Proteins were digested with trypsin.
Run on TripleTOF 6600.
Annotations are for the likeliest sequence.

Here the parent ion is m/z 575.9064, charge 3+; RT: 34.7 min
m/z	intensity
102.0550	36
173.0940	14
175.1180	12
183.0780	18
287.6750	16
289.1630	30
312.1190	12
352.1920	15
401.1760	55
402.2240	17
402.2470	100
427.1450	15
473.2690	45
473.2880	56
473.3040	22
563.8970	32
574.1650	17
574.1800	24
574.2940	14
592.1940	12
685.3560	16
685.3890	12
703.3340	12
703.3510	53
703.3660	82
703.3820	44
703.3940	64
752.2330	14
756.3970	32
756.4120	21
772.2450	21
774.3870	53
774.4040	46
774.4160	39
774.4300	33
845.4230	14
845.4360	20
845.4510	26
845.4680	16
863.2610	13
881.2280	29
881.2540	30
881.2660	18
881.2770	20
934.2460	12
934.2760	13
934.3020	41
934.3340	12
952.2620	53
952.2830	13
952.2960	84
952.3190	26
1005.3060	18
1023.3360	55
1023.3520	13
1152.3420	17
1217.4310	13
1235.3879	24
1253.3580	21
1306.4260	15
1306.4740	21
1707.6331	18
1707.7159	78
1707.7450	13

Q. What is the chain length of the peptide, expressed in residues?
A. Residues: 15.

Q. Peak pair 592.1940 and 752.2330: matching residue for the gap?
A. A residue mass of 160.0306, that of cysteine (C) with carbamidomethylation, matches the observed gap of 160.0390.

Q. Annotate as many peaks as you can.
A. a1 at 102.06, a2 at 173.09, y1 at 175.12, b2-H2O at 183.08, y2 at 289.16, b3-H2O at 312.12, y6^2+ at 352.19, y3 at 402.25, b4-H2O at 427.15, y4 at 473.29, b5-H2O at 574.18, b5 at 592.19, y6-H2O at 685.36, y6 at 703.37, b6 at 752.23, y7-H2O at 756.40, y7 at 774.42, y8 at 845.45, b7-H2O at 863.26, b7 at 881.27, b8-H2O at 934.30, b8 at 952.30, b9 at 1023.34, b12-H2O at 1306.47

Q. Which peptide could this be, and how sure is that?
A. EAEDM[+15.9949]C[+57.0215]EAAETALNR (confidence 0.99)

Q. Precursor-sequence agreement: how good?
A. theoretical_mz=575.9067; error=-0.5 ppm.